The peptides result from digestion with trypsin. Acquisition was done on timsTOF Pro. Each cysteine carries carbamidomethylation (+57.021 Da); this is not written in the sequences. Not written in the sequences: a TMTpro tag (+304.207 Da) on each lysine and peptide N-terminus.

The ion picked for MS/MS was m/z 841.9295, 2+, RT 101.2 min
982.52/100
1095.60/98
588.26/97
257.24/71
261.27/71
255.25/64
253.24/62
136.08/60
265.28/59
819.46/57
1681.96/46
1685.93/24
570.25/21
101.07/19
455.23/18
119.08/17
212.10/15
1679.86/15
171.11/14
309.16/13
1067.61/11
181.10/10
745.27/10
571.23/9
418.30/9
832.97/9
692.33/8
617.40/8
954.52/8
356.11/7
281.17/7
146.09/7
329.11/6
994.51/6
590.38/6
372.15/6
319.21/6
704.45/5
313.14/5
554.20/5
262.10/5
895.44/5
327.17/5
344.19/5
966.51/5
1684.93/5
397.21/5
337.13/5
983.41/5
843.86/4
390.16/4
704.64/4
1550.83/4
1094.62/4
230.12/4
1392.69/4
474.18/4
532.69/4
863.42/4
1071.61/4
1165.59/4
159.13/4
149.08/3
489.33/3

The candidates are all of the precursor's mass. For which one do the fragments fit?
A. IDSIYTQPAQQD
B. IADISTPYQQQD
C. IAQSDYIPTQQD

Choice C (IAQSDYIPTQQD).

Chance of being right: 0.99
Fragment matches:
y3: 390.16
y5: 588.26
b1: 418.30
b2: 489.33
b3: 617.40
b5: 819.46
b6: 982.52
b7: 1095.60
y3-18: 372.15
y4-17: 474.18
y5-18: 570.25
y5-17: 571.23
a6: 954.52
a7: 1067.61
internal PTQ-18: 309.16
internal PTQ: 327.17
internal PTQQ: 455.23
imm(Q): 101.07
imm(Y): 136.08